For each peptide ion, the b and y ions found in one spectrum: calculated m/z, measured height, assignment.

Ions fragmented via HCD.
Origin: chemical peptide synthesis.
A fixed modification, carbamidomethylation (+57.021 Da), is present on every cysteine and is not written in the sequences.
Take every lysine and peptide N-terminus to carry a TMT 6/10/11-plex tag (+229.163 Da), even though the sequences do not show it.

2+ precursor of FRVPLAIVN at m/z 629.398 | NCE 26
133.061 2 y1
232.129 7 y2
421.776 2 b5++
457.295 11 b6++
513.837 49 b7++
563.371 100 b8++
626.387 3 y6
632.408 3 b3
842.545 3 b5
913.582 11 b6
1026.666 27 b7
1125.735 3 b8

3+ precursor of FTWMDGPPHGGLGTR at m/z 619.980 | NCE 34
175.119 8 y1
333.188 5 y3
349.191 18 y7++
377.239 13 b1
397.717 14 y8++
446.243 44 y9++
474.754 82 y10++
478.286 21 b2
503.294 12 y5
532.268 4 y11++
560.315 66 y6
597.788 2 y12++
649.813 5 b9++
664.366 34 b3
678.324 2 b10++
690.828 2 y13++
697.374 39 y7
706.835 2 b11++
741.351 2 y14++
763.377 1 b12++
791.887 2 b13++
794.427 100 y8
891.480 6 y9
910.433 64 b5
948.501 8 y10
967.455 58 b6
1063.528 5 y11
1064.507 4 b7
1194.568 2 y12

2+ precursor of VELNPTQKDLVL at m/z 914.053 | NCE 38
231.170 7 y2
329.239 61 b1
458.281 90 b2
459.281 9 y4
571.365 35 b3
684.916 9 b8++
685.408 53 b4
742.430 100 b9++
782.461 3 b5
798.972 34 b10++
816.539 10 y5
848.506 23 b11++
883.509 5 b6
944.598 5 y6
1045.646 2 y7
1142.698 21 y8
1256.741 7 y9
1369.825 3 y10

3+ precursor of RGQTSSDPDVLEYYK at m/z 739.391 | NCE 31
376.276 13 y1
423.735 1 b6++
481.249 100 b7++
529.775 1 b8++
539.339 23 y2
587.289 48 b9++
628.342 2 y8++
636.823 23 b10++
693.365 17 b11++
702.402 27 y3
757.886 26 b12++
831.445 25 y4
839.418 7 b13++
920.949 1 b14++
944.529 15 y5
961.490 13 b7
1043.597 7 y6
1158.624 1 y7
1173.570 7 b9
1255.677 25 y8
1272.638 4 b10
1385.722 2 b11
1514.765 2 b12